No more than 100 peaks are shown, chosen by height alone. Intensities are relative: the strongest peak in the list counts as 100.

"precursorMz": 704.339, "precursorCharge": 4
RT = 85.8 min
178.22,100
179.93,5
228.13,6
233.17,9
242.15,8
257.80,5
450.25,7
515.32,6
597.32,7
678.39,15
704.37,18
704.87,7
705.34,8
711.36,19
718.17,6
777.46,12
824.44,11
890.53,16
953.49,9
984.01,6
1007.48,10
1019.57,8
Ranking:
* IFK[+114.0429]ISDQDNDGTLNDAELNFFQR, 60%
Observed mass: 2813.327 Da
Annotated peaks: 450.25 (y3), 597.32 (y4), 711.36 (y5), 824.44 (y6), 953.49 (y7), 1007.48 (y8-NH3), 233.17 (a2)

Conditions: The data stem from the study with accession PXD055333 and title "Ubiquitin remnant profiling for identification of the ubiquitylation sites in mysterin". Species of origin: Homo sapiens. Sample details: strain: HEK293T; material: cells; genotype: mysterin wild type overexpression; extract: K-ε-GG ubiquitin remnant peptide enrichment. The sample was digested using trypsin. Fragmentation: HCD; instrument: Orbitrap Fusion Lumos.